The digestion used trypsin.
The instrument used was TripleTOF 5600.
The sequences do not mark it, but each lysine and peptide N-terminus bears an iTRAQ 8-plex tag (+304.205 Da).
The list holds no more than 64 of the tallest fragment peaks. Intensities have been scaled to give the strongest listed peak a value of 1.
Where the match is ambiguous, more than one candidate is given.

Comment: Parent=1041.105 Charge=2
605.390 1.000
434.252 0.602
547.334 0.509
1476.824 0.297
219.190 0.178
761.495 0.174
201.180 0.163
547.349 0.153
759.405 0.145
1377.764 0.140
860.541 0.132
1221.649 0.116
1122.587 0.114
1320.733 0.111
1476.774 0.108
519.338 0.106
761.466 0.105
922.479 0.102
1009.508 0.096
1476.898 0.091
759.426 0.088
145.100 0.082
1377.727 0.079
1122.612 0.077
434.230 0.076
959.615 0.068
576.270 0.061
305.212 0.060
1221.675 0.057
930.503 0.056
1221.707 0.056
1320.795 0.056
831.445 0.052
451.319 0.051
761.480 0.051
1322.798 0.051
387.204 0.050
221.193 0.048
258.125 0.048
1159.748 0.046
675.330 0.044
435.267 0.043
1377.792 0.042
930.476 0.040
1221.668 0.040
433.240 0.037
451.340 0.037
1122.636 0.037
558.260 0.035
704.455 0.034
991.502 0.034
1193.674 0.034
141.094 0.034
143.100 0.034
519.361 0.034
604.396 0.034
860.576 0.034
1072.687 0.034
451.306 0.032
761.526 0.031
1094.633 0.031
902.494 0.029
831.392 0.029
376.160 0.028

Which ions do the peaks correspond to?
305.212	tag ion
434.252	b1
451.319	y1
519.338	a2
547.334	b2
605.390	y3
675.330	internal-PDYSLV
704.455	y4
759.426	b4
761.480	y5
860.541	y6
922.479	b5
959.615	y7
991.502	b6-H2O
1009.508	b6
1072.687	y8
1122.587	b7
1159.748	y9
1193.674	a8
1221.668	b8
1320.733	b9
1322.798	y10
1377.764	b10
1476.824	b11

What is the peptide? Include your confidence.
EIPDYSLVVGVPGK
P(correct): 99%